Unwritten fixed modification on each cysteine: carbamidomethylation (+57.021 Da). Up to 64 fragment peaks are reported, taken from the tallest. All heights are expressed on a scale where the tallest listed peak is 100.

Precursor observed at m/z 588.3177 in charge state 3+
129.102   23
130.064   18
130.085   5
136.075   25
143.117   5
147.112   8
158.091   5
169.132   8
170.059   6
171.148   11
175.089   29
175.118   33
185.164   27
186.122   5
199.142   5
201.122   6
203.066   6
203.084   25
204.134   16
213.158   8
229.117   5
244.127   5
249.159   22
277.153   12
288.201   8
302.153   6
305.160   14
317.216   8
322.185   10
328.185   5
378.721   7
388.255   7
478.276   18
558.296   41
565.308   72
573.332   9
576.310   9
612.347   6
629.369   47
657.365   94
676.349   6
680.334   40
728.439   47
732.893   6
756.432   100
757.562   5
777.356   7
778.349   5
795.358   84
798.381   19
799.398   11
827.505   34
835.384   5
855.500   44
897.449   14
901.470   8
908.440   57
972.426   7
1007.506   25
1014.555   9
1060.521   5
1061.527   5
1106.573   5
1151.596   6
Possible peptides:
  RLGSSGVVVIDDSGVFR (confident, 99%)
Chemical formula: C76H127N23O25
Theoretical neutral mass: 1761.9373 Da
Backbone bonds with an ion: 10 of 16
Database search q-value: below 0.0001
Protein: Aspartate-semialdehyde dehydrogenase (asd, A0A0K2G9M1)
Protein positions: 89-105
Species: Nitrospira moscoviensis
Marked peaks:
175.118,y(1) +R
322.185,y(2) +F
478.276,y(4) +GV
565.308,y(5) +S
680.334,y(6) +D
795.358,y(7) +D
908.440,y(8) +I
1007.506,y(9) +V
1106.573,y(10) +V
558.296,b(6)
657.365,b(7) +V
756.432,b(8) +V
378.721,b(8)^2
855.500,b(9) +V
158.091,y(1)-NH3
305.160,y(2)-NH3
777.356,y(7)-H2O
629.369,a(7)
728.439,a(8)
827.505,a(9)
171.148,int. VV-CO
185.164,int. VI-CO
199.142,int. VV
201.122,int. ID-CO
203.066,int. DS
213.158,int. VI
229.117,int. ID
244.127,int. SGV
328.185,int. VID
Likely interfering peptide: MAVLAEHLNDVGQALGK [z=3] - y(1) 147.112, b(2) 203.084, y(2) 204.134, b(3) 302.153, y(3) 317.216, y(4) 388.255, y(6) 573.332, y(9) 901.470, y(10) 1014.555

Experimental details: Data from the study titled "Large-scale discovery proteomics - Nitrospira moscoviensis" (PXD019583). Organism of origin: Nitrospira moscoviensis. Experimental condition: run type: fraction series; strain: M-1; genome: NZ_CP011801.1; material: cells; medium: NOB mineral salts medium with nitrite; setting: membrane bioreactor, steady state; extract: soluble protein fraction, high pH reversed-phase fractionated; fraction: high pH fraction 6. Digestion was done with trypsin. MS/MS acquired on Q Exactive.